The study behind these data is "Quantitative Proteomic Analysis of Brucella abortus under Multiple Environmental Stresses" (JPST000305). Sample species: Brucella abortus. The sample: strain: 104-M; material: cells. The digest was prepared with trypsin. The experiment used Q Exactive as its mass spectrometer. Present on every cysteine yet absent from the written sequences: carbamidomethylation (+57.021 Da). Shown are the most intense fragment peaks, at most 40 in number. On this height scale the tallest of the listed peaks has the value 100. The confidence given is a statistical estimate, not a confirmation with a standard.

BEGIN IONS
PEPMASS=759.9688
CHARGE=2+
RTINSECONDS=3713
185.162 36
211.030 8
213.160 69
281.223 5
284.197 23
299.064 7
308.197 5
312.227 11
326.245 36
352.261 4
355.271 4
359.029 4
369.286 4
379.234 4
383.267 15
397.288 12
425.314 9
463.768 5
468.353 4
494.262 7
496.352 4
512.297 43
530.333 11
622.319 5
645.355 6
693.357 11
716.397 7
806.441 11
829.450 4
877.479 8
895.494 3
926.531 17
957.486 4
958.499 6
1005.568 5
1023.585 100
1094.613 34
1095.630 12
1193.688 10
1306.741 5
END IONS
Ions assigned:
185.16  a2
213.16  b2
284.20  int(LVA)
308.20  int(PPI)
312.23  int(VLV)
326.25  b3
379.23  int(APPI)
383.27  int(VLVA)
425.31  b4
463.77  y10²⁺
468.35  a5
494.26  int(PPIAD)
496.35  b5
512.30  y11²⁺
530.33  y6
645.36  y7
716.40  y8
926.53  y10
1005.57  y11-H2O
1023.59  y11
1094.61  y12
1193.69  y13
Sequences that fit:
#1 IVLVAPPIADGAALAK - 0.99
Modified residues: none
Calculated mass: 1517.9181 Da
Explained intensity: 80%
Cleavages seen: 8 of 15
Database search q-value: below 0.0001
Source protein: Hypothetical thiamine-phosphate pyrophosphorylase (BruAb1_1692, Q57BH3)
Taxon: Brucella abortus